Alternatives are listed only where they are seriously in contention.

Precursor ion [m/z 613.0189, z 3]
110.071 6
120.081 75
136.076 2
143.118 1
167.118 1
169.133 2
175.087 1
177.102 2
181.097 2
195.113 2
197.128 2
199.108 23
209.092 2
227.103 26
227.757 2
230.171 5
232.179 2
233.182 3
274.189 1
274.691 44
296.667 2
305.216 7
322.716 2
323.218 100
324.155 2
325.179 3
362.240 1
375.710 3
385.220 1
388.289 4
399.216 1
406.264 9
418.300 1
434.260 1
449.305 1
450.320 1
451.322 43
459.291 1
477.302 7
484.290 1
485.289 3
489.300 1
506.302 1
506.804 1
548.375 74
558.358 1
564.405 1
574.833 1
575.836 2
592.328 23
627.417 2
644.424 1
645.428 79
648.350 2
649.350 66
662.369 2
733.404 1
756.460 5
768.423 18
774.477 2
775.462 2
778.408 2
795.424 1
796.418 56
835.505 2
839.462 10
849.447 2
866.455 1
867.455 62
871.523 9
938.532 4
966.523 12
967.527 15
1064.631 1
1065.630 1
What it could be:
1) [TMTpro]-TADGFAVPEPPK[TMTpro], high, 99%
Calculated mass: 1836.0278 Da; Bonds covered: 11 of 11; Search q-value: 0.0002; Species: Homo sapiens; Neutral mass: 1836.035 Da; Residues whose order the peaks leave open: none
Peak assignments:
323.22 y3++
645.43 y3
120.08 immonium F
548.38 y2
649.35 b4
867.46 b6
796.42 b5
274.69 y2++
451.32 y1
227.10 PE internal
592.33 b3
199.11 PE-CO internal
768.42 a5
966.52 b7
839.46 a6
406.26 b1
871.52 y5
305.22 intact tag
477.30 b2
756.46 y4-H2O
938.53 a7
209.09 PE-H2O internal
774.48 y4
627.42 y3-H2O
849.45 b6-H2O
197.13 VP internal
324.16 PEP internal
195.11 PP internal
778.41 b5-H2O
169.13 VP-CO internal
449.31 a2
167.12 PP-CO internal
459.29 b2-H2O

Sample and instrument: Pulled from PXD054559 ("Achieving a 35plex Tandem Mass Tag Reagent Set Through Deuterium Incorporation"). Sampled organism(s): Homo sapiens. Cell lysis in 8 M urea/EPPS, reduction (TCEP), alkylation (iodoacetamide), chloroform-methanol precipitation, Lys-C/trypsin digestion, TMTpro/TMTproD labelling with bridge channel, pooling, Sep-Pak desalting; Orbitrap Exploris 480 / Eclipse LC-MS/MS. The sample: material: cells. Digestion of the proteins employed trypsin. Dissociation method: HCD.